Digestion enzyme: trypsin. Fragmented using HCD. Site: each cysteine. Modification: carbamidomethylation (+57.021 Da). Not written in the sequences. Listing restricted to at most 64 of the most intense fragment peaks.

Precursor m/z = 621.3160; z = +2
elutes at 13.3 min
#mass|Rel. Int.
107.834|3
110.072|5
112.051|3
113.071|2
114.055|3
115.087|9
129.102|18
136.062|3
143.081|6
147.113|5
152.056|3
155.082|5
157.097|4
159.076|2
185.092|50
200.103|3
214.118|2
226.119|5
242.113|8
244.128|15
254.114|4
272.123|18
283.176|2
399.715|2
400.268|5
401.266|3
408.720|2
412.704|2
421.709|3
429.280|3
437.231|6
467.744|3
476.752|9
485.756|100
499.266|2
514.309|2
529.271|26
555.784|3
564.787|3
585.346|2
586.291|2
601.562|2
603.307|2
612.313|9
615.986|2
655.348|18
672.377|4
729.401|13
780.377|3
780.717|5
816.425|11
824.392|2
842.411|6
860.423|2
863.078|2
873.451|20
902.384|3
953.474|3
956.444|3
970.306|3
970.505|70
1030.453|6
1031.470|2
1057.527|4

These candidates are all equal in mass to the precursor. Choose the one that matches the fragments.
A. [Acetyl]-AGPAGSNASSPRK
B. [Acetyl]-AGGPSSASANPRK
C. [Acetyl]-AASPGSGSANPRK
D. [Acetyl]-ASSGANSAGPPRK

Answer: C
Matched b and y ions stand at 4 for A, 7 for B, 18 for C and 4 for D.

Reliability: confident, 99%
Matched peaks:
b1: 114.055
y1-H2O: 129.102
y1: 147.113
int PG: 155.082
a2: 157.097
int AS: 159.076
b2: 185.092
int SPG: 242.113
a3: 244.128
b3-H2O: 254.114
b3: 272.123
y8-H2O++: 399.715
y3: 400.268
y8++: 408.720
y9++: 437.231
y10-H2O++: 476.752
y10++: 485.756
y4: 514.309
y11++: 529.271
y12-H2O++: 555.784
y12++: 564.787
y5: 585.346
prec-H2O++: 612.313
y6-NH3: 655.348
y6: 672.377
y7: 729.401
y8: 816.425
y9: 873.451
y10-NH3: 953.474
y10: 970.505
y11: 1057.527